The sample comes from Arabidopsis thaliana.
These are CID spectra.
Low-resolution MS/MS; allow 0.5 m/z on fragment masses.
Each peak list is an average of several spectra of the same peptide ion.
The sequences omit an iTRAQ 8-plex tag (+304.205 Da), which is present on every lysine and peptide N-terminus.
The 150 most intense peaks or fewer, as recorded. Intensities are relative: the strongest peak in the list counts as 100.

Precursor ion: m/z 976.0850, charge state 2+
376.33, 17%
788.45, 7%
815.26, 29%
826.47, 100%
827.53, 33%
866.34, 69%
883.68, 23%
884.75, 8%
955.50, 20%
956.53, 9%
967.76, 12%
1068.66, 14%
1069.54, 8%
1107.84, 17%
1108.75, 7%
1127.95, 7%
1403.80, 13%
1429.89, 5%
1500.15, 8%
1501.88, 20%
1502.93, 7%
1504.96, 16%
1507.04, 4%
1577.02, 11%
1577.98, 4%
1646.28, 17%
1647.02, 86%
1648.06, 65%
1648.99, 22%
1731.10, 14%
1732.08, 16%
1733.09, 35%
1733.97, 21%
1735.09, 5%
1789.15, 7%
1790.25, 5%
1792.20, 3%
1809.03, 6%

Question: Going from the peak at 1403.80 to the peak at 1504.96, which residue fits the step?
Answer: The match is threonine (T): gap 101.16, residue mass 101.05.

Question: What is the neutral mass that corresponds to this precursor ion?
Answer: With 1.00728 as the proton mass, (m/z − 1.00728) × 2 = 1950.155 Da.

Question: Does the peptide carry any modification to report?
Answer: No, there is none to report.

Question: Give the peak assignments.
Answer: 883.68 -> y_2; 1403.80 -> y_6; 1504.96 -> y_7; 788.45 -> y_8++; 376.33 -> b_1; 826.47 -> b_5; 955.50 -> b_6; 1068.66 -> b_7; 1107.84 -> y_4-H2O; 827.53 -> b_5 13C; 884.75 -> y_2 13C; 956.53 -> b_6 13C; 1069.54 -> b_7 13C

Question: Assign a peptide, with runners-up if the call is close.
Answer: AATYDEIKK (prob. 99%)

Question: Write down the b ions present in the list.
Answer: b1, b5, b6 and b7.

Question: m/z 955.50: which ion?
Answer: At m/z 955.50 the ion is b_6, which denotes the first 6 residues (AATYDE), charge 1+.

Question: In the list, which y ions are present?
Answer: y2, y6, y7 and y8.